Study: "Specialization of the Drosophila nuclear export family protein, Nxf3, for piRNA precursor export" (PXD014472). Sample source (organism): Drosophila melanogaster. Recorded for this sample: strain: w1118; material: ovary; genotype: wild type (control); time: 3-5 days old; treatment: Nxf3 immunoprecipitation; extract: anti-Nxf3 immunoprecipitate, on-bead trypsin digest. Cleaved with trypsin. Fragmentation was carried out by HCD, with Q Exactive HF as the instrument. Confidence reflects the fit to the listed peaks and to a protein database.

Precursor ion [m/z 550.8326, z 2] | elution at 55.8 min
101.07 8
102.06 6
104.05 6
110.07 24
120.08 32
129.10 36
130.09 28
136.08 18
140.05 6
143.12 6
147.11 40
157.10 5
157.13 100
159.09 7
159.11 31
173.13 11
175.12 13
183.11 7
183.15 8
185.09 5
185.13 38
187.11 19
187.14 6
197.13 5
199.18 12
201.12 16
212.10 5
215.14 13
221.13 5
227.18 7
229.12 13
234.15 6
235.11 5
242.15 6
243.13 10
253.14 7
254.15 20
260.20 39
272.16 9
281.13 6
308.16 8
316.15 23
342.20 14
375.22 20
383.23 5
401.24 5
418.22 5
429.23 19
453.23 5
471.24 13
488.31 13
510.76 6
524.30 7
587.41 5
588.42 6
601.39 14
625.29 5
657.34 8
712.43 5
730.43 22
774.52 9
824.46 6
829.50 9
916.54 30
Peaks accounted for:
y1 +K 147.11
y2 +I 260.20
y3 +D 375.22
y4 +I 488.31
y5 +L 601.39
y6 +E 730.43
y7 +V 829.50
y8 +S 916.54
b2 +AL 185.13
b3 +S 272.16
y1-H2O 129.10
y1-NH3 130.09
y6-H2O 712.43
b3-H2O 254.15
a2 157.13
int. SV-CO 159.11
int. LS-CO 173.13
int. LS-H2O 183.11
int. SV 187.11
int. LI-CO 199.18
int. LS 201.12
int. EL-CO 215.14
int. LI 227.18
int. VE 229.12
int. EL 243.13
int. SVE 316.15
int. VEL 342.20
int. LSVE 429.23
int. ELID 471.24
imm. E 102.06
Peptide candidates:
#1 ALSVELIDIK (99%)
Modifications: none
Formula: C50H89N11O16
Calculated mass: 1099.6489 Da
Intensity explained: 70%
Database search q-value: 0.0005
Neutral mass: 1099.651 Da
Residues the ladder does not order: A1-L2